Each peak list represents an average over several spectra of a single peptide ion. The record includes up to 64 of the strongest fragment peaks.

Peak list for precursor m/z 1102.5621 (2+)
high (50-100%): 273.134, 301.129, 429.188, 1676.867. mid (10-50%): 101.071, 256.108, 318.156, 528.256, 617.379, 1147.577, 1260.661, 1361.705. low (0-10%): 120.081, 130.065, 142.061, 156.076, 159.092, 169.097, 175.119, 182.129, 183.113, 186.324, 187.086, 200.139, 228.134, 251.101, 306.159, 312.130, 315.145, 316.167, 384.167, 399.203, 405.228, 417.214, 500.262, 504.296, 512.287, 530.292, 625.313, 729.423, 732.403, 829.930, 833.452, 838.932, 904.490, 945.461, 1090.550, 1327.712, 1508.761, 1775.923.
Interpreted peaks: Imm-Q 101.071; Imm-F 120.081; Imm-W 159.092; int. PA 169.097; y1 175.119; int. QV-CO 200.139; int. QV 228.134; a2 273.134; b2 301.129; y2 306.159; int. WQ 315.145; int. PAF 316.167; y3 405.228; int. PAFT 417.214; b3 429.188; a4 500.262; y4 504.296; b4 528.256; int. PAFTL 530.292; y5 617.379; b5 625.313; y6 732.403; y16-H2O++ 829.930; y7 833.452; y16++ 838.932; y8 904.490; y10 1090.550; y11 1147.577; y12 1260.661; y13 1361.705; y16 1676.867; y17 1775.923
Leading candidate: (cam)-GWQVPAFTLGGEATDIVVMR
Match probability: 0.99
Modified residues: carbamidomethylation on the N-terminus
Elemental formula: C99H154N26O29S
Theoretical neutral mass: 2203.1096 Da
Explained intensity: 86%
Order not fixed by the main ion series: G1-W2, A6-F7, G11-E12

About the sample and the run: This sample is of Escherichia coli origin. Fragmentation technique: HCD.